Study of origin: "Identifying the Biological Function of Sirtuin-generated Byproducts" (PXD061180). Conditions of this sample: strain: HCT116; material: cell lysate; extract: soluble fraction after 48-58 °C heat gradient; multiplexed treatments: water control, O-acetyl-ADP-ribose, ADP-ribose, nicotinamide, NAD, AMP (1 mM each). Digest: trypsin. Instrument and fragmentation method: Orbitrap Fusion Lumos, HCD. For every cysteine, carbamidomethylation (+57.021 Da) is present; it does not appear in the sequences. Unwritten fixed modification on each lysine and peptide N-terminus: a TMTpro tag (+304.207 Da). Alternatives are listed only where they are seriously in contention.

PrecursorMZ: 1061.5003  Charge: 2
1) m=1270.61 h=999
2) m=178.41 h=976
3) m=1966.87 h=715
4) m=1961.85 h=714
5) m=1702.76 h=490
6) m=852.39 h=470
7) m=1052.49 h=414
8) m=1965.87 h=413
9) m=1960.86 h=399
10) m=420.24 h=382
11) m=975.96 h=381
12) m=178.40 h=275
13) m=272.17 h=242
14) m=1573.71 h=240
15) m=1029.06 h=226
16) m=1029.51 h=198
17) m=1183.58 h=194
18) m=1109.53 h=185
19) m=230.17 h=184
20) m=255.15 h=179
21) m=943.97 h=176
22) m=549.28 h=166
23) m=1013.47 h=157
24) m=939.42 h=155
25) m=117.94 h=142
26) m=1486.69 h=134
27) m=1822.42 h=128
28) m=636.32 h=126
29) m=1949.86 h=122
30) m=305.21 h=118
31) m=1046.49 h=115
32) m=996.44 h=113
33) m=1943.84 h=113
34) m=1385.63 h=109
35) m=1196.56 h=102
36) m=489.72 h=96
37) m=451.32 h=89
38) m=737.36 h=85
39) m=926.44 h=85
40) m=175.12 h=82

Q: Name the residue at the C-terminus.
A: Residue: arginine (R).

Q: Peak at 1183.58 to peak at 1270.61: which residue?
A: Observed difference: 87.03. Matching residue: serine (S). Residue mass: 87.03.

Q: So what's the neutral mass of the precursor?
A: Mass (neutral) 2120.986 Da, computed as (m/z − 1.00728) × 2.

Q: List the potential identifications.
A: {"DESTDSGLSMSSYSVPR": 0.99}

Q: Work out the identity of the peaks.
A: 175.12 -> y1 | 272.17 -> y2 | 926.44 -> y8 | 1013.47 -> y9 | 1183.58 -> y11 | 1270.61 -> y12 | 1385.63 -> y13 | 1486.69 -> y14 | 1573.71 -> y15 | 1702.76 -> y16 | 420.24 -> b1 | 549.28 -> b2 | 636.32 -> b3 | 737.36 -> b4 | 852.39 -> b5 | 939.42 -> b6 | 996.44 -> b7 | 1109.53 -> b8 | 1196.56 -> b9 | 255.15 -> y2-NH3 | 1052.49 -> prec-H2O(2+) | 305.21 -> whole tag

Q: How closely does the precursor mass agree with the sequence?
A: Calculated m/z: 1061.5001; error: +0.2 ppm.

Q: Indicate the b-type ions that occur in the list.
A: b1, b2, b3, b4, b5, b6, b7, b8 and b9.